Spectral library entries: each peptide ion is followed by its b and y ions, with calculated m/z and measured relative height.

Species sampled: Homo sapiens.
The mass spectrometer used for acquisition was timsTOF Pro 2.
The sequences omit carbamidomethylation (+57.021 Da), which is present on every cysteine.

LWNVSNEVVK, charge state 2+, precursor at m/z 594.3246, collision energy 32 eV
300.171=898 b2 | 345.250=375 y3 | 414.214=545 b3 | 474.292=420 y4 | 513.282=602 b4 | 588.335=648 y5 | 675.367=580 y6 | 714.357=295 b6 | 774.436=511 y7 | 888.479=1000 y8 |
1074.558=409 y9

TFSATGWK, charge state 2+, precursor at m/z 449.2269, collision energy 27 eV
249.123=248 b2 | 333.192=336 y2 | 336.155=407 b3 | 390.214=460 y3 | 491.261=203 y4 | 562.298=407 y5 | 649.330=1000 y6 | 796.399=106 y7

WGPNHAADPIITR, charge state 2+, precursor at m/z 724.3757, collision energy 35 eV
276.167=196 y2 | 389.251=294 y3 | 455.204=260 b4 | 502.335=191 y4 | 592.263=358 b5 | 599.388=1000 y5 | 663.300=255 b6 | 714.414=54 y6 | 734.337=123 b7 | 785.452=314 y7 |
849.364=186 b8 | 856.489=98 y8 | 993.548=54 y9 | 1172.585=186 b11

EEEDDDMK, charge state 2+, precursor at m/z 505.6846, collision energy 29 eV
278.153=1000 y2 | 393.180=490 y3 | 508.207=449 y4 | 623.234=816 y5 | 752.277=796 y6 | 881.319=612 y7